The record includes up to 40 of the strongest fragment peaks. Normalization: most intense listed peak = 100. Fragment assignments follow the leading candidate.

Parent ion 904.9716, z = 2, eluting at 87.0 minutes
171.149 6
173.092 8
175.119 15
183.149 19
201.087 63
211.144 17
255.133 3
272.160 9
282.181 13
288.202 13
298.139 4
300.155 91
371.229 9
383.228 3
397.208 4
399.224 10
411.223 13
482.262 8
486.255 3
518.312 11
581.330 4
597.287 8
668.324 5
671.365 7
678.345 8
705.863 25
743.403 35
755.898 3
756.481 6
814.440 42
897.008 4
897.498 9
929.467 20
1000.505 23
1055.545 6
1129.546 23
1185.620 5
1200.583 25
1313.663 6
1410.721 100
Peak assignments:
  173.092 a2
  175.119 y1
  183.149 internal PL-CO
  201.087 b2
  211.144 internal PL
  272.160 a3
  282.181 internal PLA
  288.202 y2
  300.155 b3
  371.229 a4
  399.224 b4
  411.223 internal PLAE
  482.262 internal PLAEA
  597.287 internal PLAEAD
  705.863 y14++
  743.403 y7
  814.440 y8
  929.467 y9
  1000.505 y10
  1129.546 y11
  1200.583 y12
  1313.663 y13
  1410.721 y14
Rank 1: AEVVPLAEADAPASAEIR, 99%
PTMs: none
Elemental formula: C78H129N21O28
Theoretical neutral mass: 1807.9316 Da
Matched intensity: 87%
Cleavages seen: 12 of 17
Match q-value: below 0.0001
Source protein: Tellurite resistance protein (SPO2986, Q5LP64)
Organism: Ruegeria pomeroyi
Neutral mass: 1807.929 Da
Order not shown by the fragments: A1-E2, P12-E16

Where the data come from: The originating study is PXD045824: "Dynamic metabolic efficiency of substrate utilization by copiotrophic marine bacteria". Organisms in this study: Alteromonas macleodii and Ruegeria pomeroyi DSS-3. Sample conditions: strain: DSS-3; material: cells; medium: acetate. Protease: trypsin. The experiment used Orbitrap Fusion as its mass spectrometer.